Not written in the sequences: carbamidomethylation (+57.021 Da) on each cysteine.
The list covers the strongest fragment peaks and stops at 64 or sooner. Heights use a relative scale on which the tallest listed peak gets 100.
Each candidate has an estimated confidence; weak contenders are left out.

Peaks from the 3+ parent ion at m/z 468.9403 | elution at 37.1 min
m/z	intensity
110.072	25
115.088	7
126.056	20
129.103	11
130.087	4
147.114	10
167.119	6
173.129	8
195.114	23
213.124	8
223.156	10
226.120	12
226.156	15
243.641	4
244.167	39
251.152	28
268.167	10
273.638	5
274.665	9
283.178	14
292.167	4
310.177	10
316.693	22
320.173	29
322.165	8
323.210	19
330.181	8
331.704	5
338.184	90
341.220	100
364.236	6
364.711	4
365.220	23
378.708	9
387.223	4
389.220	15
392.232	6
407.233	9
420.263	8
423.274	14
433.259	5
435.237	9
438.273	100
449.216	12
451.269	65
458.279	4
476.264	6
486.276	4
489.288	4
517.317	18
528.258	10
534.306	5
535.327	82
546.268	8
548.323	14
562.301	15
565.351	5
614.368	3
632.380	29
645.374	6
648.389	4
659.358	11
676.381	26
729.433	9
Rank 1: SLHLPQPPPPPPK
Match probability: 99%
Lower-ranked matches: none
Modified residues: none | Molecular formula: C67H105N17O16 | Precursor error: +4.7 ppm | Matched intensity: 82% | Backbone bonds with an ion: 10 of 12 | Order not fixed by the main ion series: S1-H3
Identified fragments: y4 438.273, y3 341.220, b3 338.184, y5 535.327, b4 451.269, y2 244.167, y6 632.380, b3-H2O 320.173, internal LH 251.152, b6 676.381, imm H 110.072, internal PP 195.114, y7++ 365.220, y6++ 316.693, y3-H2O 323.210, internal PPPP 389.220, y2-H2O 226.156, a4 423.274, b5 548.323, internal PQ 226.120, y1-H2O 129.103, b6-NH3 659.358, y1 147.114, internal LH-CO 223.156, y5++ 268.167, b7-NH3++ 378.708, y7 729.433, b5++ 274.665, y4-H2O 420.263, a2 173.129, b6-NH3++ 330.181, internal PP-CO 167.119, internal HLPQ 476.264, internal LHL 364.236, b4-H2O 433.259, internal PPP 292.167, y1-NH3 130.087, internal PPPPP 486.276, b7++ 387.223, a6 648.389

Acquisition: The sample analysed here came from Homo sapiens. MS/MS fragmentation: HCD.